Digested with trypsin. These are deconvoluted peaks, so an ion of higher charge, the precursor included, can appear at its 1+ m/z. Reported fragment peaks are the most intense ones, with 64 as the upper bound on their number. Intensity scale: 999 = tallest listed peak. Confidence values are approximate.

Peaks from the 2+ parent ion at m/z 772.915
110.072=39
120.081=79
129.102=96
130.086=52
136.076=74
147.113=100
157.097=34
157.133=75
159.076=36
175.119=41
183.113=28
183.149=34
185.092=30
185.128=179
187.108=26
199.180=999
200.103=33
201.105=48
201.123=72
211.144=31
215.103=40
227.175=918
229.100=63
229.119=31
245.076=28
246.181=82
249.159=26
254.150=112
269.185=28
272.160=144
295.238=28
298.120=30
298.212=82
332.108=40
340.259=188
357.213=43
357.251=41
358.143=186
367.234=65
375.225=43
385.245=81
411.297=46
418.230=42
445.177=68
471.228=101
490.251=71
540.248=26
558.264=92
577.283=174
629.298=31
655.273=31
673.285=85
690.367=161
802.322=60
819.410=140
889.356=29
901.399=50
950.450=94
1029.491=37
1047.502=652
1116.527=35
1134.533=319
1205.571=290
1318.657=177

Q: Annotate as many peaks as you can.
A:
| m/z | ion |
|---|---|
| 129.102 | y1-18 |
| 130.086 | y1-17 |
| 147.113 | y1 |
| 157.097 | SP-28 internal |
| 157.133 | IA-28 internal |
| 159.076 | AS internal |
| 183.113 | LS-18 internal |
| 185.092 | SP internal |
| 185.128 | IA internal |
| 199.180 | a2 |
| 201.105 | PM-28 internal |
| 201.123 | LS internal |
| 227.175 | b2 |
| 229.100 | PM internal |
| 229.119 | EV internal |
| 245.076 | DE internal |
| 246.181 | y2 |
| 254.150 | IAS-18 internal |
| 272.160 | IAS internal |
| 298.212 | IIA internal |
| 332.108 | SDE internal |
| 340.259 | b3 |
| 357.213 | y3-18 |
| 358.143 | PME internal |
| 375.225 | y3 |
| 385.245 | IIAS internal |
| 411.297 | b4 |
| 445.177 | SPME internal |
| 471.228 | PMEL internal |
| 490.251 | y4 |
| 577.283 | y5 |
| 673.285 | PMELSD internal |
| 690.367 | y6 |
| 819.410 | y7 |
| 950.450 | y8 |
| 1029.491 | y9-18 |
| 1047.502 | y9 |
| 1116.527 | y10-18 |
| 1134.533 | y10 |
| 1205.571 | y11 |
| 1318.657 | y12 |

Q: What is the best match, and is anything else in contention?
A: LIIASPMELSDEVK
Reliability: 99%
Other contenders: -

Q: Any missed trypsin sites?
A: Missed cleavages: none.

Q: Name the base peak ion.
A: m/z 199.180, ion a2, the first 2 residues (LI), charge 1+, minus CO.

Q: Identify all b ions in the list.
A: b2, b3 and b4.

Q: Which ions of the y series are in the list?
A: y1, y2, y3, y4, y5, y6, y7, y8, y9, y10, y11 and y12.